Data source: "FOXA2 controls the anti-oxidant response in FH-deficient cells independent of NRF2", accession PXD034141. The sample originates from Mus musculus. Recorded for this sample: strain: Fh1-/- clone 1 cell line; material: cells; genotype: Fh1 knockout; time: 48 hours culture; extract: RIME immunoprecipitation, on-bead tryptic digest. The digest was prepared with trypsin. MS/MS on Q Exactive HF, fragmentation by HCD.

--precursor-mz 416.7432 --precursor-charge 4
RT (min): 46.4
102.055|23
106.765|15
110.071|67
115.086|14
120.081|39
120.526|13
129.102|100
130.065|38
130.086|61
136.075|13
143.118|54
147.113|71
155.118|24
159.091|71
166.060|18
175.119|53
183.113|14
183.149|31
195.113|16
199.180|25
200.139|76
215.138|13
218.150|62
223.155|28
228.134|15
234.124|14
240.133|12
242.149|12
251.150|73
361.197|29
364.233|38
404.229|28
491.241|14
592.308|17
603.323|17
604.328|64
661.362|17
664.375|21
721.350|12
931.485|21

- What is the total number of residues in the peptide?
  Number of residues: 14.

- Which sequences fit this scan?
  LLHLQKPLESTWAK
Conf.: highly likely, 95%

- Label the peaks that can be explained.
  [(102.055, "imm. E"), (110.071, "imm. H"), (129.102, "y1-H2O+"), (130.086, "y1-NH3+"), (147.113, "y1+"), (159.091, "imm. W"), (199.180, "a2+"), (200.139, "y2-H2O+"), (218.150, "y2+"), (364.233, "b3+"), (404.229, "y3+"), (592.308, "y5+"), (721.350, "y6+"), (931.485, "y8+")]

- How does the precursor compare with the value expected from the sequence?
  By calculation the m/z is 416.7437, which means an error of -1.2 ppm.

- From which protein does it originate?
  U3 small nucleolar RNA-associated protein 25 homolog (Utp25, Q8BTT6), residues 262 to 275.